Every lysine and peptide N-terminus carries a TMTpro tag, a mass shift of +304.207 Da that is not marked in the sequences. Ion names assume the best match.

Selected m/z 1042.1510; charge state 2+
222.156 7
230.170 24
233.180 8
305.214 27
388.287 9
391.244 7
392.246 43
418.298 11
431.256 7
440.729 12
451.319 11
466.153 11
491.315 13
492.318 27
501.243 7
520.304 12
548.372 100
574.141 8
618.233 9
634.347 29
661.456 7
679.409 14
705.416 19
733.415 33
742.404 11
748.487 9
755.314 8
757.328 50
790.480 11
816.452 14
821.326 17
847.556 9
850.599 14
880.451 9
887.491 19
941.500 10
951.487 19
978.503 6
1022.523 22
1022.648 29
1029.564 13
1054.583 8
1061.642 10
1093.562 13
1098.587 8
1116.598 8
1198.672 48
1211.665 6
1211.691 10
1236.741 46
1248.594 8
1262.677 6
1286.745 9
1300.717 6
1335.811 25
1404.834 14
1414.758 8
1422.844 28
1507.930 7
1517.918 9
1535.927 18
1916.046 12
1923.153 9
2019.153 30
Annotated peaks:
451.319 → y1
548.372 → y2
661.456 → y3
748.487 → y4
847.556 → y5
1061.642 → y7
418.298 → b1
850.599 → b2
1022.648 → b4
1236.741 → b6
1335.811 → b7
1422.844 → b8
1535.927 → b9
1404.834 → b8-H2O
1517.918 → b9-H2O
1507.930 → a9
305.214 → cleaved tag
Peptide candidates:
* LKGDVDVSLPK: 99%
Formula: C76[13C]21H166N16[15N]6O26
Monoisotopic mass: 2082.2870 Da
Intensity explained: 35%
Cleavages seen: 8 of 10
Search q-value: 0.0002
From protein: AHNAK nucleoprotein (Ahnak, E9Q616)
Taxon: Mus musculus
Observed mass: 2082.287 Da

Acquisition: Sample source (organism): Mus musculus. Experimental condition: strain: C57BL/6J; genotype: wild type; mixed in run: ages 6, 15, 24 and 30 months. The proteins were cleaved with trypsin. Data acquired on Orbitrap Fusion Lumos.